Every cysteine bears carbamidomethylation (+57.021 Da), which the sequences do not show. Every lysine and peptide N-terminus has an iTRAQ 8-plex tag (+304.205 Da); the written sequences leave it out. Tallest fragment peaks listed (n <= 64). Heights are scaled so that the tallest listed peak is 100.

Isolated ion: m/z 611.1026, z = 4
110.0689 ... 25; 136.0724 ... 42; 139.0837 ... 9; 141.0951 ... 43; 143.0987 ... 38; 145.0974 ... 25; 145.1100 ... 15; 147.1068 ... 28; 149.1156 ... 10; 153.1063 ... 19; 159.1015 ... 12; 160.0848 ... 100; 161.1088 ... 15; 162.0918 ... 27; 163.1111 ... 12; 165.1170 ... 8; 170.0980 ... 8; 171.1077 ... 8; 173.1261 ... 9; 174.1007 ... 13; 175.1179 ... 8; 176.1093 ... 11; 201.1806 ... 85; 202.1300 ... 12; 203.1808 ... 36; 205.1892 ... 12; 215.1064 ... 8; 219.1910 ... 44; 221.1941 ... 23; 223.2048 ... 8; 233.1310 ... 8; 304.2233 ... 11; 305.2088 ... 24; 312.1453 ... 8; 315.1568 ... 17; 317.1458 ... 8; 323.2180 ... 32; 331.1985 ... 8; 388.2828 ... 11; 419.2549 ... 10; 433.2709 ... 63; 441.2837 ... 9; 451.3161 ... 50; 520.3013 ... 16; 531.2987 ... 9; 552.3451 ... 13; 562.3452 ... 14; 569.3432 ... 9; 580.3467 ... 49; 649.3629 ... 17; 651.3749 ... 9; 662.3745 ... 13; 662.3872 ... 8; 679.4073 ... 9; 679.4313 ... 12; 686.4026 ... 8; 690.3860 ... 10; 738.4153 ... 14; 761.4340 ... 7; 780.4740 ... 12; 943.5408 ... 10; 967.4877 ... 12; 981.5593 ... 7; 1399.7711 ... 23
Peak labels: 451.3161 [y1], 679.4313 [y3], 780.4740 [y4], 943.5408 [y5], 433.2709 [b1], 580.3467 [b2], 738.4153 [b4], 967.4877 [b6], 1399.7711 [b7], 562.3452 [y2-H2O], 649.3629 [b3-H2O], 552.3451 [a2], 662.3745 [int NDK]
Peptide candidates:
1. QFSANDKVYTVEK - 0.99
Calculated monoisotopic mass: 2440.3730 Da
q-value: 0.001
Protein: Phosphoglucomutase-1 (Pgm1, Q9D0F9)
Organism: Mus musculus

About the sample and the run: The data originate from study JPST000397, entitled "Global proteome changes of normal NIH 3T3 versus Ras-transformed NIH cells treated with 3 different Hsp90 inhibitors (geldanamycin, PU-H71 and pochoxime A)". Sample source (organism): Mus musculus. Recorded for this sample: material: cultured fibroblast cells; time: 24 h treatment; medium: DMEM with 10% fetal bovine serum; mixed in run: normal NIH-3T3 and Ras-transformed NIH-3T3 cells treated with vehicle (DMSO), geldanamycin, PU-H71 or pochoxime A. Digest: trypsin. MS used: TripleTOF 5600.